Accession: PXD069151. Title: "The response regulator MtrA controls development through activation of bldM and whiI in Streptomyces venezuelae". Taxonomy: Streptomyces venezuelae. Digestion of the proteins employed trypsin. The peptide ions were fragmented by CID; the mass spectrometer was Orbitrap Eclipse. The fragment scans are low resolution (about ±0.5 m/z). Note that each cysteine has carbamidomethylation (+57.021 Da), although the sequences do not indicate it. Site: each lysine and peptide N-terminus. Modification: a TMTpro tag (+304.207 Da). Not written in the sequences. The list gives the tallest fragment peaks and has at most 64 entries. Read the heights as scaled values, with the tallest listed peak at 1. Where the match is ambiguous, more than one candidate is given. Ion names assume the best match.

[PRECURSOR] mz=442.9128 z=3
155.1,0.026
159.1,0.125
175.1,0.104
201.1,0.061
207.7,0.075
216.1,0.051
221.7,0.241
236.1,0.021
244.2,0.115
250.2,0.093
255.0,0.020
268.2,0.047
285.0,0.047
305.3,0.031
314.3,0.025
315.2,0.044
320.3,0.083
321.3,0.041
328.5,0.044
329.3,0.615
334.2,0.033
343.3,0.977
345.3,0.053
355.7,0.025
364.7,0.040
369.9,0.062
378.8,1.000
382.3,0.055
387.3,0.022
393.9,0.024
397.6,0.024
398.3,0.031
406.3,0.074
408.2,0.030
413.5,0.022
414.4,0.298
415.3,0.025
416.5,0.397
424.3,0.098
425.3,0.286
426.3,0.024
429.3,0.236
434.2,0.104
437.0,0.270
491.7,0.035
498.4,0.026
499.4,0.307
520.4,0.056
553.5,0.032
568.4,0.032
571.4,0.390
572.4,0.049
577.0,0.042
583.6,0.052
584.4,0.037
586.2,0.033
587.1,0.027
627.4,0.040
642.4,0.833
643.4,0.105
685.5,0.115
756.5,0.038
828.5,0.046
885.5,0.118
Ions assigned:
ion	m/z
b(4)²⁺	378.8
b(3)²⁺	343.3
y(6)	642.4
y(5)	571.4
b(2)	499.4
a(1)	414.4
y(4)-NH3	425.3
parent-H2O³⁺	437.0
b(1)²⁺ or y(4)²⁺	221.7
imm. W	159.1
y(8) or b(5)	885.5
b(3)	685.5
y(6) 13C	643.4
y(1)	175.1
b(2)²⁺	250.2
b(7)²⁺	520.4
y(3)	345.3
y(5) 13C	572.4
y(7)	828.5
b(8)²⁺	577.0
b(4)	756.5
y(4)-NH3 13C	426.3
Candidates, best first:
#1 HGWAEPGLR [0.99]
Modified residues: only the fixed ones; Molecular formula: C54[13C]7H92N16[15N]2O15; Calculated mass: 1325.7165 Da; Precursor error: +0.0 ppm; Explained intensity: 65%; Cleavages seen: 6 of 8; Protein: Bifunctional glutamine synthetase adenylyltransferase/adenylyl-removing enzyme (glnE, A0A5P2CEM6); Organism: Streptomyces venezuelae; Neutral mass: 1325.717 Da; Order not fixed by the main ion series: H1-G2, E5-P6